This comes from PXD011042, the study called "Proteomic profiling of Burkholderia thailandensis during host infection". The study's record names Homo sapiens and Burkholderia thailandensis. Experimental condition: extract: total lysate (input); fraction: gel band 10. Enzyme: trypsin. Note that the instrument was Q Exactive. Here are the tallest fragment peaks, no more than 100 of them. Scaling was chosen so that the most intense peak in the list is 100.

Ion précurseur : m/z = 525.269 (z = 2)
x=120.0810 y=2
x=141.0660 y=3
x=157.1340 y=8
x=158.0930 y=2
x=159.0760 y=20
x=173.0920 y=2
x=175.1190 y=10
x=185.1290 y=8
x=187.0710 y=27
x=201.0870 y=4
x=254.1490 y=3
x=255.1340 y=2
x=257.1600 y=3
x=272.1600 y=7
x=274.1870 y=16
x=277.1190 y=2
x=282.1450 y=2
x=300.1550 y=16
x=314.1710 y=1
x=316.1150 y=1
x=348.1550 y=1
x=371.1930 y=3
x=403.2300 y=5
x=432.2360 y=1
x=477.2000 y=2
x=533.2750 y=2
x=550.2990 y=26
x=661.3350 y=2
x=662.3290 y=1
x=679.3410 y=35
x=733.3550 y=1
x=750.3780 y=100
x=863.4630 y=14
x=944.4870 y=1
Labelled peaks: 120.0810 (imm(F)) | 157.1340 (internal-AI-CO) | 158.0930 (y1-NH3) | 159.0760 (a2) | 173.0920 (internal-AE-CO) | 175.1190 (y1) | 185.1290 (internal-AI) | 187.0710 (b2) | 201.0870 (internal-AE) | 257.1600 (y2-NH3) | 272.1600 (a3) | 274.1870 (y2) | 277.1190 (internal-EF) | 282.1450 (b3-H2O) | 300.1550 (b3) | 314.1710 (internal-IAE) | 348.1550 (internal-AEF) | 371.1930 (b4) | 403.2300 (y3) | 432.2360 (y7 2+) | 477.2000 (internal-AEFE) | 533.2750 (y4-NH3) | 550.2990 (y4) | 661.3350 (y5-H2O) | 679.3410 (y5) | 733.3550 (y6-NH3) | 750.3780 (y6) | 863.4630 (y7)
Top candidate: DAIAEFEVR
Conf.: secure, 99%
Modifications: none; Intensity explained: 97%; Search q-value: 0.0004; Organism: Burkholderia thailandensis; Neutral mass: 1048.523 Da; Order taken from the database: D1-A2